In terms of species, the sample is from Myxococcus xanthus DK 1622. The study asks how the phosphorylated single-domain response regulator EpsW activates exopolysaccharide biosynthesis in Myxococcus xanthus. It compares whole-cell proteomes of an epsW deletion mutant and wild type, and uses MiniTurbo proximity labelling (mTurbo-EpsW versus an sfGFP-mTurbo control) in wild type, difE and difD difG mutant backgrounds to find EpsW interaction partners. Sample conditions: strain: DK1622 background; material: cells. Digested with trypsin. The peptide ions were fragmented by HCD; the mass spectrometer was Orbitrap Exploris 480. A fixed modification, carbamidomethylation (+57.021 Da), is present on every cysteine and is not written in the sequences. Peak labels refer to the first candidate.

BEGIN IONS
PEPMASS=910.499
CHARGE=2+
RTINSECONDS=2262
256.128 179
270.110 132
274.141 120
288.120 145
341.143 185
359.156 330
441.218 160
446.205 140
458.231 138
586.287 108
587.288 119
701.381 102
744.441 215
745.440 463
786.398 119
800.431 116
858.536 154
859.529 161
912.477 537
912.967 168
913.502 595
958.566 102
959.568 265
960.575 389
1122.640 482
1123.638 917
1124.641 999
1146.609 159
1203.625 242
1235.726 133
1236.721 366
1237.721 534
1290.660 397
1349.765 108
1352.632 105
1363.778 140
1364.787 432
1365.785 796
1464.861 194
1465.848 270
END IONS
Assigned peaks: 744.441 y7, 958.566 y9, 288.120 b3, 359.156 b4, 458.231 b5, 586.287 b6, 270.110 b3-H2O, 341.143 b4-H2O
Best candidate: ESAAVQIYTLGNALLTR
Match probability: 0.90
PTMs: none
Molecular formula: C80H134N22O26
Theoretical neutral mass: 1818.9840 Da
Explained intensity: 12%
Backbone bonds with an ion: 6 of 16
Protein: Tetratricopeptide repeat protein (MXAN_3218, Q1D7F6)
Position in protein: 110-126
Species: Myxococcus xanthus
Observed mass: 1818.983 Da